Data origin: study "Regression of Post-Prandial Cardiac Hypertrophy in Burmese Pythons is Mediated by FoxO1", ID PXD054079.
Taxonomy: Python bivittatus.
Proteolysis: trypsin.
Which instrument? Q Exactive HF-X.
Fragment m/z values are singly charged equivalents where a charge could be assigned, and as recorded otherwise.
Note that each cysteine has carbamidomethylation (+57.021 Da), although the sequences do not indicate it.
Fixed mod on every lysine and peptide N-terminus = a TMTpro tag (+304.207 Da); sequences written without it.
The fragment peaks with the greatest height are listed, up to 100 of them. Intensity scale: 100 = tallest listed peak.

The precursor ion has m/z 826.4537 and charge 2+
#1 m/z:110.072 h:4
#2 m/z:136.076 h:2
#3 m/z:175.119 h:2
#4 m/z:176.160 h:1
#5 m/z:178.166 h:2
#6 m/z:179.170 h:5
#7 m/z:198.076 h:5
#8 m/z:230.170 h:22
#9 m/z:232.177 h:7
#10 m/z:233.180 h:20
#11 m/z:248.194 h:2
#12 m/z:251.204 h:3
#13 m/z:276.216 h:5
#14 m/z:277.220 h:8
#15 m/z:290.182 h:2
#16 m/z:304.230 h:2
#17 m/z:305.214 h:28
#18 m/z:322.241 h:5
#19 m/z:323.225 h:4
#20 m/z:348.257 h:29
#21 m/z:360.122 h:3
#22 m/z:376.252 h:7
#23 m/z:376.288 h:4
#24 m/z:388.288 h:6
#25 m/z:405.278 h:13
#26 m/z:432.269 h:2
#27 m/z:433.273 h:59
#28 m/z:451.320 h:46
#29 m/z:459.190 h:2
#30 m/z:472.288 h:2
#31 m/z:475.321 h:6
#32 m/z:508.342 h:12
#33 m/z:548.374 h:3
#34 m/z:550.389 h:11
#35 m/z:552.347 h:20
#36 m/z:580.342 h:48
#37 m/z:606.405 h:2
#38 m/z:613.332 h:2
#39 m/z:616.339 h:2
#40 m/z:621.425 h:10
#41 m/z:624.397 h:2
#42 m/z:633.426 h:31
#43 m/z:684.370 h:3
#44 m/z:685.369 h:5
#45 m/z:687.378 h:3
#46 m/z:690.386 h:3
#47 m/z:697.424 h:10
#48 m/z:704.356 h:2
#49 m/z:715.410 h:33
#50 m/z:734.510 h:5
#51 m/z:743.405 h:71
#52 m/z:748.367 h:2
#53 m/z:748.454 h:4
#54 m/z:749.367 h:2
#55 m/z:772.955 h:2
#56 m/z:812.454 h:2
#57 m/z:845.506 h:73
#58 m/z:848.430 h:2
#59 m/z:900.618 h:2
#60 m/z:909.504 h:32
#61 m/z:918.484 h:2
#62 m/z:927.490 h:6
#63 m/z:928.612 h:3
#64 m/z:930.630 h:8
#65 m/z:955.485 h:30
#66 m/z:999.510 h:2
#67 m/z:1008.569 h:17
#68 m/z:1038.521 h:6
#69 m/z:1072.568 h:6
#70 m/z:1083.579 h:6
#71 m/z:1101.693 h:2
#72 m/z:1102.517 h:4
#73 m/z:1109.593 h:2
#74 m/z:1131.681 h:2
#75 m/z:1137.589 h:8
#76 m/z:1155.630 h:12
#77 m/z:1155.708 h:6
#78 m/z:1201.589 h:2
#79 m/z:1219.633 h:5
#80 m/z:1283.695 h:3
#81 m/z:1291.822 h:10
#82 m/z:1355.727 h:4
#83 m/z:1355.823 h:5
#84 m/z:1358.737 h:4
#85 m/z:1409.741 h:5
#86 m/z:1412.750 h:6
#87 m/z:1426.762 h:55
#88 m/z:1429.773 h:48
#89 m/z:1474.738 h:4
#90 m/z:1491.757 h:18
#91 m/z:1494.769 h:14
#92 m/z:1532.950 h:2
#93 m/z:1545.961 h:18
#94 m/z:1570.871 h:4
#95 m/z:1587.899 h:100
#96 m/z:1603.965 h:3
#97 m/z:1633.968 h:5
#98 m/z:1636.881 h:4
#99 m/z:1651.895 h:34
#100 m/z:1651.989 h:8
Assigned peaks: 136.076: imm Y, 305.214: cleaved tag, 360.122: internal-PDM(+15.99), 405.278: a1, 433.273: b1, 451.320: y1, 459.190: internal-PDM(+15.99)V, 550.389: y2, 552.347: a2, 580.342: b2, 633.426: y3-CH4SO, 697.424: y3, 715.410: a3, 743.405: b3, 748.454: y4-CH4SO, 812.454: y4, 845.506: y5-CH4SO, 909.504: y5, 927.490: a5, 955.485: b5, 1008.569: y6-CH4SO, 1038.521: b6-CH4SO, 1072.568: y6, 1102.517: b6, 1137.589: b7-CH4SO, 1155.630: y7-CH4SO, 1201.589: b7, 1219.633: y7, 1651.895: prec
Hits:
1) QFYPDM(+15.99)VK, probability 0.99
Elemental formula: C64[13C]14H120N12[15N]4O20S
Calculated monoisotopic mass: 1650.8937 Da
Intensity explained: 52%
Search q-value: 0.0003
Protein match: Methanethiol oxidase (LOC103054962, A0A9F2QBY8)
Position in protein: 411-418
Protein's organism: Python bivittatus
Precursor neutral mass: 1650.893 Da